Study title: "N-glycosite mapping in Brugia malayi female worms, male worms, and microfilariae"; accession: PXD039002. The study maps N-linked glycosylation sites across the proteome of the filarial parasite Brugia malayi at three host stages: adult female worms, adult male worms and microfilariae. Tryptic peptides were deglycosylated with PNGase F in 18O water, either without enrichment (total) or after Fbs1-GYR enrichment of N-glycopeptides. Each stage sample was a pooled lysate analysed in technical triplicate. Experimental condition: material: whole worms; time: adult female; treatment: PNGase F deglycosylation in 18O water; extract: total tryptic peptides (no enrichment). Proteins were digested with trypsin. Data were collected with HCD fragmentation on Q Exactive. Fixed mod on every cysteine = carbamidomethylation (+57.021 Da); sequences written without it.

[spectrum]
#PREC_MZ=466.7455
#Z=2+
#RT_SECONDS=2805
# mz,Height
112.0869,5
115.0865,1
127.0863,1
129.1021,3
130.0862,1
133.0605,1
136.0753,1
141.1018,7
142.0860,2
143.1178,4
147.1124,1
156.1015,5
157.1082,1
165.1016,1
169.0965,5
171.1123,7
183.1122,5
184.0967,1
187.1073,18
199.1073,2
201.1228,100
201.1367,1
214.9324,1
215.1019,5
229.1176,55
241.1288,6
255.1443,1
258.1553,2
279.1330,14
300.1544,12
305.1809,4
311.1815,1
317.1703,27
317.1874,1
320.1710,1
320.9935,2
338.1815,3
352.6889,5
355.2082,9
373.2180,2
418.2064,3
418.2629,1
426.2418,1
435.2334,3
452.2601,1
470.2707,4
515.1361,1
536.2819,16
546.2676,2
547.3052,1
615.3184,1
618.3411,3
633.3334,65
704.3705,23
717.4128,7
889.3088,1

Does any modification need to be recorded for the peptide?
No, there is none to report.

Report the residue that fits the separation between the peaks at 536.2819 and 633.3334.
Observed difference: 97.0515. Matching residue: proline (P). Residue mass: 97.0528.

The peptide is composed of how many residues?
Its length is 8 residues.

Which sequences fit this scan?
  DLAPTRPY (0.98)

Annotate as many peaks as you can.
[(279.1330, "y2"), (435.2334, "y3"), (536.2819, "y4"), (633.3334, "y5"), (317.1703, "y5++"), (704.3705, "y6"), (352.6889, "y6++"), (229.1176, "b2"), (300.1544, "b3"), (418.2064, "y3-NH3"), (615.3184, "y5-H2O"), (201.1228, "a2"), (141.1018, "int AP-CO"), (169.0965, "int AP"), (171.1123, "int PT-CO"), (199.1073, "int PT"), (258.1553, "int TR"), (355.2082, "int PTR"), (426.2418, "int APTR"), (452.2601, "int PTRP"), (112.0869, "immonium R-NH3"), (136.0753, "immonium Y")]

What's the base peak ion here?
m/z 201.1228 corresponds to a2, i.e. the first 2 residues (DL), charge 1+, minus CO.

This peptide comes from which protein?
Uncharacterized protein (Bm7614, A0A4E9F2F3), residues 117 to 124.

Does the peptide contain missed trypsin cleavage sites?
Zero.

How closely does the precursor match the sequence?
Computed m/z 466.7454, giving +0.1 ppm error.